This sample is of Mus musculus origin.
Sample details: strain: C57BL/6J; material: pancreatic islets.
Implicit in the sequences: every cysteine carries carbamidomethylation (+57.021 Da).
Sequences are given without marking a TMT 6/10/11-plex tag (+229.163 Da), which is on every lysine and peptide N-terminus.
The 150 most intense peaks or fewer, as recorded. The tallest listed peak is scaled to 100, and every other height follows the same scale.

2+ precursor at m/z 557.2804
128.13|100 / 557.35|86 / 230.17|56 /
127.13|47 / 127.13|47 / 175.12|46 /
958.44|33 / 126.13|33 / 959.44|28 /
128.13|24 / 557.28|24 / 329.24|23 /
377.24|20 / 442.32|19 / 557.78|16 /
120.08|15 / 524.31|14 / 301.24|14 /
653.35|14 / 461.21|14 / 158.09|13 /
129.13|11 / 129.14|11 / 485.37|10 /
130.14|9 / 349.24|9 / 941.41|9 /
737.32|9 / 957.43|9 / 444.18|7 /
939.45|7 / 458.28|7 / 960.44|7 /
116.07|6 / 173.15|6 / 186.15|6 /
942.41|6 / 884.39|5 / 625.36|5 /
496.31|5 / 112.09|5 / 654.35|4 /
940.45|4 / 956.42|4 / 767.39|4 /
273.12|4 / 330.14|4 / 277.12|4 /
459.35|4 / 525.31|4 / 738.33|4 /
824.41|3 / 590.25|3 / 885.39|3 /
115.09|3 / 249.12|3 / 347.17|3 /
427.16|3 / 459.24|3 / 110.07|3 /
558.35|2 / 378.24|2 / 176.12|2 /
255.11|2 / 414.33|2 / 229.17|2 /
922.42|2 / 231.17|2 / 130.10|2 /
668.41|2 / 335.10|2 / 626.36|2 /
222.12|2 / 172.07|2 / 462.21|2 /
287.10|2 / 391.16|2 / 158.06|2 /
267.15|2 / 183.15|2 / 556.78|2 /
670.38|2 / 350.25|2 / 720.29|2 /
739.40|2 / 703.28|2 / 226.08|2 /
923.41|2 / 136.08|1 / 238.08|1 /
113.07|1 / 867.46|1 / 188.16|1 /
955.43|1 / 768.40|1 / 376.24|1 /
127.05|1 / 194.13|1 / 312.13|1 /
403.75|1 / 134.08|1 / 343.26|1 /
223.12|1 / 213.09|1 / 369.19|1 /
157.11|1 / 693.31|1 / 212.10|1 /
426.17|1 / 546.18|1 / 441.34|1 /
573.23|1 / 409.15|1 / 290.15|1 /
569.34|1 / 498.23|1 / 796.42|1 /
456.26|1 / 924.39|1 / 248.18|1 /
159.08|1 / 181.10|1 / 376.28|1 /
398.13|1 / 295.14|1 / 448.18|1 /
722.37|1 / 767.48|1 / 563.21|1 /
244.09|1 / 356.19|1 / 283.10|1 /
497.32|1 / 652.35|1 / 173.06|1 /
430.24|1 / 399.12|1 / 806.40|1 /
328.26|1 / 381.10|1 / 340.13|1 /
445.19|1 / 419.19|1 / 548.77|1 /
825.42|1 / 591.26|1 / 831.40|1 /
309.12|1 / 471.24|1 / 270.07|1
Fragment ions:
  175.12 y1 +R
  290.15 y2 +N[Deamidated]
  347.17 y3 +G
  461.21 y4 +N
  590.25 y5 +Q[Deamidated]
  737.32 y6 +F
  377.24 b1 +F
  524.31 b2 +F
  653.35 b3 +Q[Deamidated]
  767.39 b4 +N
  824.41 b5 +G
  939.45 b6 +N[Deamidated]
  157.11 y1-H2O
  158.09 y1-NH3
  273.12 y2-NH3
  330.14 y3-NH3
  444.18 y4-NH3
  573.23 y5-NH3
  720.29 y6-NH3
  806.40 b5-H2O
  922.42 b6-NH3
  349.24 a1
  496.31 a2
  625.36 a3
  739.40 a4
  796.42 a5
  548.77 parent-NH3^2+
  557.28 parent^2+
  172.07 int(NG)
  173.06 int(GN[Deamidated])
  244.09 int(Q[Deamidated]N)
  249.12 int(FQ[Deamidated]-CO)
  277.12 int(FQ[Deamidated])
  287.10 int(NGN[Deamidated])
  391.16 int(FQ[Deamidated]N)
  448.18 int(FQ[Deamidated]NG)
  112.09 imm(R-NH3)
  120.08 imm(F)
  230.17 tag ion
  126.13 reporter
  127.13 reporter
  127.13 reporter
  128.13 reporter
  128.13 reporter
  129.13 reporter
  129.14 reporter
  130.14 reporter
  176.12 y1 isotope
  231.17 tag ion isotope
  350.25 a1 isotope
  378.24 b1 isotope
  445.19 y4-NH3 isotope
  462.21 y4 isotope
  497.32 a2 isotope
  525.31 b2 isotope
  557.78 parent^2+ isotope
  591.26 y5 isotope
  626.36 a3 isotope
  654.35 b3 isotope
  738.33 y6 isotope
  768.40 b4 isotope
  825.42 b5 isotope
  940.45 b6 isotope
Candidate peptides: {"FFQ[Deamidated]NGN[Deamidated]R": "firm, 99%"}
Formula: C47[13C]4H73N12[15N]O15
Calculated monoisotopic mass: 1112.5454 Da
Matched intensity: 63%
Species: Mus musculus
Observed mass: 1112.546 Da
Residues whose order the peaks leave open: none